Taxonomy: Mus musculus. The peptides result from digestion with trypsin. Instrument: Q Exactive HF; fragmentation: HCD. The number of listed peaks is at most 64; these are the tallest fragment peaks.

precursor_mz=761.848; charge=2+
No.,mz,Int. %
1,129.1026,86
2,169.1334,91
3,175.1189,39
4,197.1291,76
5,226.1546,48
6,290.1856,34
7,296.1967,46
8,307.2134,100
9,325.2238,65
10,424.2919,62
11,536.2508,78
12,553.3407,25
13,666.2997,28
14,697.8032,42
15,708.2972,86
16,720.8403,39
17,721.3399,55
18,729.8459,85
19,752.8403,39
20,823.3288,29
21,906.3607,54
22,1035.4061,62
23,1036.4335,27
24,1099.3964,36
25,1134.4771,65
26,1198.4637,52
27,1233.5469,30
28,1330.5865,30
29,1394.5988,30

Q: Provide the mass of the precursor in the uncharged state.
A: The neutral mass is 1521.681 Da, from (m/z − 1.00728) × 2.

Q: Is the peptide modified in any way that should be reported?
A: Yes. Reportable: oxidation on M6.

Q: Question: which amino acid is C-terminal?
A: R (arginine).

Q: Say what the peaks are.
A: 175.1189 -> y1 +R, 536.2508 -> y4 +EMT, 708.2972 -> y6 +GD, 823.3288 -> y7 +D, 1099.3964 -> y9 +EM[+15.9949], 1198.4637 -> y10 +V, 1394.5988 -> y12 +PV, 697.8032 -> y12(2+), 226.1546 -> b2 +KP, 325.2238 -> b3 +V, 424.2919 -> b4 +V, 553.3407 -> b5 +E, 906.3607 -> y8-CH4SO, 1035.4061 -> y9-CH4SO, 1134.4771 -> y10-CH4SO, 1233.5469 -> y11-CH4SO, 307.2134 -> b3-H2O, 1330.5865 -> b12-H2O, 729.8459 -> precursor-CH4SO(2+), 752.8403 -> precursor-H2O(2+), 169.1334 -> internal PV-CO, 197.1291 -> internal PV, 296.1967 -> internal PVV

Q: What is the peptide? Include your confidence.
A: KPVVEM[+15.9949]DGDEMTR (0.99)

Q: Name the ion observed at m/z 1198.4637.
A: That's y10 at m/z 1198.4637, in other words the last 10 residues (VEMDGDEMTR), charge 1+.

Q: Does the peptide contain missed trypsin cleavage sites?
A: No missed cleavages.

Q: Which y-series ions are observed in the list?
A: y1, y4, y6, y7, y9, y10 and y12.